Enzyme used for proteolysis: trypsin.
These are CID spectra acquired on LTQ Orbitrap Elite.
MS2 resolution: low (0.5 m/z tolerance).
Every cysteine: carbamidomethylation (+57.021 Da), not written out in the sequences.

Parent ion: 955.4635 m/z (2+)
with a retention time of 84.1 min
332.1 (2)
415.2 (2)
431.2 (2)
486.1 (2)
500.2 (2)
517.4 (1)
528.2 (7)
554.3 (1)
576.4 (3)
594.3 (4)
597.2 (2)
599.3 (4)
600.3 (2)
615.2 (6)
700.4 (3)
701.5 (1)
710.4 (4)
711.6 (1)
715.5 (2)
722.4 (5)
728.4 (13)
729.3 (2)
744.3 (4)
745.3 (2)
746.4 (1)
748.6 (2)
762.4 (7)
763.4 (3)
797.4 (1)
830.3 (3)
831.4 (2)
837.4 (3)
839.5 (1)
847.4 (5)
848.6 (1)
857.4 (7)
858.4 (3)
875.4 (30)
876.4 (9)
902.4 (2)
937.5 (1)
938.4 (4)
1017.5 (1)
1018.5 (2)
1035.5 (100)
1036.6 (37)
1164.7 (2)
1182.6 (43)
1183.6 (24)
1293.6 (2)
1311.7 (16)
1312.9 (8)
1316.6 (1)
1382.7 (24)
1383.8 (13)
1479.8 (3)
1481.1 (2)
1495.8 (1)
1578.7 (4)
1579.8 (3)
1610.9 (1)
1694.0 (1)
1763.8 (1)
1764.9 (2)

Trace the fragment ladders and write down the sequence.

A precursor at m/z 955.4635 with charge 2+ means a neutral mass of 1908.912 Da.

Series: y; read from: C-terminus; start: water plus a proton (19.018):
y(n) 332.1: +313.1 = a gap of unknown composition
y(n) 431.2: +99.1 = V
y(n) 594.3: +163.1 = Y
y(n) 722.4: +128.1 = K/Q
y(n) 837.4: +115.0 = D
y(n) 938.4: +101.0 = T
y(n) 1035.5: +97.1 = P
y(n) 1182.6: +147.1 = F
y(n) 1311.7: +129.1 = E
y(n) 1382.7: +71.0 = A
Gap between the last y ion and the whole peptide (MH+): 527.2 = a gap of unknown composition

b-ion series, N-terminus onward, starting at 1.007 (a proton):
b(n) 415.2: +414.2 = a gap of unknown composition
b(n) 528.2: +113.0 = L/I
b(n) 599.3: +71.1 = A
b(n) 728.4: +129.1 = E
b(n) 875.4: +147.0 = F
b(n) 1316.6: +441.2 = a gap of unknown composition
b(n) 1479.8: +163.2 = Y
b(n) 1578.7: +98.9 = V
b(n) 1763.8: +185.1 = a gap, perhaps A + N, or G + K/Q
Between the last b ion and the whole peptide (MH+ - H2O): 128.1 = K/Q

Partial sequence: [414.2 Da]LAEFPTD(K/Q)YV[185.1 Da](K/Q). L stands for leucine or isoleucine, which have the same mass.

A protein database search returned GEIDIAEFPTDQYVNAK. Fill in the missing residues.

414.2 Da is GEID, whose residues add up to 414.175.
185.1 Da is NA, whose residues add up to 185.080.
The peptide's calculated mass is 1908.911 Da.

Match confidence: 0.99
Ion assignments: y3 (332.1), b4 (415.2), y4 (431.2), a5 (500.2), b5 (528.2), y5-H2O (576.4), y5 (594.3), b6 (599.3), b6 iso1 (600.3), a7 (700.4), b7-H2O (710.4), y6 (722.4), b7 (728.4), b7 iso1 (729.3), y7 (837.4), a8 (847.4), b8-H2O (857.4), b8 (875.4), b8 iso1 (876.4), y8 (938.4), y9-H2O (1017.5), y9-NH3 (1018.5), y9 (1035.5), y9 iso1 (1036.6), y10 (1182.6), y10 iso1 (1183.6), y11-H2O (1293.6), y11 (1311.7), b12 (1316.6), y12 (1382.7), y12 iso1 (1383.8), b13 (1479.8), b14 (1578.7), b14 iso1 (1579.8), b16 (1763.8)